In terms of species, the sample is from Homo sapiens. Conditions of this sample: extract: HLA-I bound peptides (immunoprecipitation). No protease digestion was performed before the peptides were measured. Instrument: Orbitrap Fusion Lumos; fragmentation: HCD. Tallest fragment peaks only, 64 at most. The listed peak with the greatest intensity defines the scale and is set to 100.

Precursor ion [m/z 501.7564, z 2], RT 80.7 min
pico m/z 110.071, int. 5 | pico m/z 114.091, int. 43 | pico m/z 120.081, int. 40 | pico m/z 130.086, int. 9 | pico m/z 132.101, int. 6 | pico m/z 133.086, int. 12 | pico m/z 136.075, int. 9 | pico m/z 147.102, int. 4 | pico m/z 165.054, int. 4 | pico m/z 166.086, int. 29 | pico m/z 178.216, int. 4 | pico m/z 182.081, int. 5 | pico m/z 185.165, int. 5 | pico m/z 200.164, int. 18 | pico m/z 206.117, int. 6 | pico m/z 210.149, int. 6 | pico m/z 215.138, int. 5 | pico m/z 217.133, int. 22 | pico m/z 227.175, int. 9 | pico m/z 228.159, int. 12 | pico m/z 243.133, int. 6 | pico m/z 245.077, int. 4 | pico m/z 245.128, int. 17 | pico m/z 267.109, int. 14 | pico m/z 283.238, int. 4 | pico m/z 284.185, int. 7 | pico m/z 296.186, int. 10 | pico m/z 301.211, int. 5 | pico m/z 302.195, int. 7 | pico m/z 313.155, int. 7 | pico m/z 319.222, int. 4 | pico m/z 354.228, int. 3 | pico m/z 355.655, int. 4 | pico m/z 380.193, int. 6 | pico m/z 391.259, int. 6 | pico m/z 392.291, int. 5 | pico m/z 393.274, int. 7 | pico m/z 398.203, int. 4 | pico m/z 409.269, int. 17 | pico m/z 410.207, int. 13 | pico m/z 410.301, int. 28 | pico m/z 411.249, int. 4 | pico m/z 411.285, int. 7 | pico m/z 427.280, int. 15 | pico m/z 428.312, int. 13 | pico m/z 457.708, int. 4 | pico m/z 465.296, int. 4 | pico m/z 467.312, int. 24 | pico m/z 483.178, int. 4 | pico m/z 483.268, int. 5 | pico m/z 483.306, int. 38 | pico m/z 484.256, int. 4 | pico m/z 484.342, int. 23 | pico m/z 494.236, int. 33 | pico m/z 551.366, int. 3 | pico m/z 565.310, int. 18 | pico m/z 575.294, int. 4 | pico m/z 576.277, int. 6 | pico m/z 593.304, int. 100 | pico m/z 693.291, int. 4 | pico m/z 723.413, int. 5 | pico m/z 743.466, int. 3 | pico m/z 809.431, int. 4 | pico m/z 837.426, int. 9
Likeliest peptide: HELNVPFF (confidence 0.99)
Modified residues: none
Mass error: +1.2 ppm
Matched intensity: 38%
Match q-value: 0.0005
Protein match: N-acetylneuraminate-9-phosphate synthase (NANS, Q9NR45)
Organism: Homo sapiens
Neutral mass: 1001.498 Da
Marked peaks:
pico m/z 110.071, int. 5 [H immonium] | pico m/z 114.091, int. 43 [n/a] | pico m/z 120.081, int. 40 [F immonium] | pico m/z 130.086, int. 9 [n/a] | pico m/z 132.101, int. 6 [n/a] | pico m/z 133.086, int. 12 [n/a] | pico m/z 136.075, int. 9 [n/a] | pico m/z 147.102, int. 4 [n/a] | pico m/z 165.054, int. 4 [n/a] | pico m/z 166.086, int. 29 [y1] | pico m/z 178.216, int. 4 [n/a] | pico m/z 182.081, int. 5 [n/a] | pico m/z 185.165, int. 5 [n/a] | pico m/z 200.164, int. 18 [n/a] | pico m/z 206.117, int. 6 [n/a] | pico m/z 210.149, int. 6 [n/a] | pico m/z 215.138, int. 5 [n/a] | pico m/z 217.133, int. 22 [n/a] | pico m/z 227.175, int. 9 [n/a] | pico m/z 228.159, int. 12 [n/a] | pico m/z 243.133, int. 6 [n/a] | pico m/z 245.077, int. 4 [n/a] | pico m/z 245.128, int. 17 [n/a] | pico m/z 267.109, int. 14 [b2] | pico m/z 283.238, int. 4 [n/a] | pico m/z 284.185, int. 7 [n/a] | pico m/z 296.186, int. 10 [n/a] | pico m/z 301.211, int. 5 [n/a] | pico m/z 302.195, int. 7 [n/a] | pico m/z 313.155, int. 7 [y2] | pico m/z 319.222, int. 4 [n/a] | pico m/z 354.228, int. 3 [n/a] | pico m/z 355.655, int. 4 [n/a] | pico m/z 380.193, int. 6 [b3] | pico m/z 391.259, int. 6 [n/a] | pico m/z 392.291, int. 5 [n/a] | pico m/z 393.274, int. 7 [n/a] | pico m/z 398.203, int. 4 [n/a] | pico m/z 409.269, int. 17 [n/a] | pico m/z 410.207, int. 13 [y3] | pico m/z 410.301, int. 28 [n/a] | pico m/z 411.249, int. 4 [n/a] | pico m/z 411.285, int. 7 [n/a] | pico m/z 427.280, int. 15 [n/a] | pico m/z 428.312, int. 13 [n/a] | pico m/z 457.708, int. 4 [n/a] | pico m/z 465.296, int. 4 [n/a] | pico m/z 467.312, int. 24 [n/a] | pico m/z 483.178, int. 4 [n/a] | pico m/z 483.268, int. 5 [n/a] | pico m/z 483.306, int. 38 [n/a] | pico m/z 484.256, int. 4 [n/a] | pico m/z 484.342, int. 23 [n/a] | pico m/z 494.236, int. 33 [b4] | pico m/z 551.366, int. 3 [n/a] | pico m/z 565.310, int. 18 [a5] | pico m/z 575.294, int. 4 [b5-H2O] | pico m/z 576.277, int. 6 [b5-NH3] | pico m/z 593.304, int. 100 [b5] | pico m/z 693.291, int. 4 [n/a] | pico m/z 723.413, int. 5 [n/a] | pico m/z 743.466, int. 3 [n/a] | pico m/z 809.431, int. 4 [a7] | pico m/z 837.426, int. 9 [b7]